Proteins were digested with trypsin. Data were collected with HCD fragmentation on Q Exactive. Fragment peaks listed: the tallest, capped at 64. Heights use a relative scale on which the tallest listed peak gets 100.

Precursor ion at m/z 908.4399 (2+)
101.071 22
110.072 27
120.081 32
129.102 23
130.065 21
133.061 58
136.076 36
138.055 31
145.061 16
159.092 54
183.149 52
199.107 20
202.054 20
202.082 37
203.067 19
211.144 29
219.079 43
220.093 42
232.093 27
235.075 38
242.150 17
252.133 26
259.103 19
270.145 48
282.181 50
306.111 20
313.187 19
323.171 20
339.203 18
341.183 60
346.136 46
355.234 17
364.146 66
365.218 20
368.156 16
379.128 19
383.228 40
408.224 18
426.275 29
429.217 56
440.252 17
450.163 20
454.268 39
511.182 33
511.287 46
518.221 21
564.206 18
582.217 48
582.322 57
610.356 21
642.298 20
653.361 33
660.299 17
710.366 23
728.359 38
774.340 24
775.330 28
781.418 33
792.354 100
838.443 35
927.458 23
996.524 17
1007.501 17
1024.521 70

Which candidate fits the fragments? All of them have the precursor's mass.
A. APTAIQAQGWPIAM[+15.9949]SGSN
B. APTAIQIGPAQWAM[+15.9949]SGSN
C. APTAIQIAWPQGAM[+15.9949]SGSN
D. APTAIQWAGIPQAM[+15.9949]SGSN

Select A (APTAIQAQGWPIAM[+15.9949]SGSN). The b and y ions that match come to 14 for A, 9 for B, 9 for C and 9 for D.

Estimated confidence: 99%
Fragment assignments:
101.071	imm. Q
133.061	y1
145.061	SG internal
159.092	imm. W
183.149	PI-28 internal
199.107	PT internal
202.082	y2-18
203.067	y2-17
211.144	PI internal
219.079	AM[+15.9949] internal
220.093	y2
232.093	SGS internal
235.075	M[+15.9949]S internal
242.150	a3
252.133	b3-18
259.103	y3-18
270.145	b3
282.181	PIA internal
306.111	AM[+15.9949]S internal
313.187	a4
323.171	b4-18
341.183	b4
346.136	y4-18
364.146	y4
379.128	M[+15.9949]SGS internal
383.228	PTAI internal
429.217	PIAM[+15.9949] internal
454.268	b5
511.182	y5
511.287	PTAIQ internal
518.221	y6-64
564.206	y6-18
582.217	y6
582.322	b6
653.361	b7
728.359	y8-64
774.340	y8-18
775.330	y8-17
781.418	b8
792.354	y8
838.443	b9
996.524	a10
1007.501	b10-17
1024.521	b10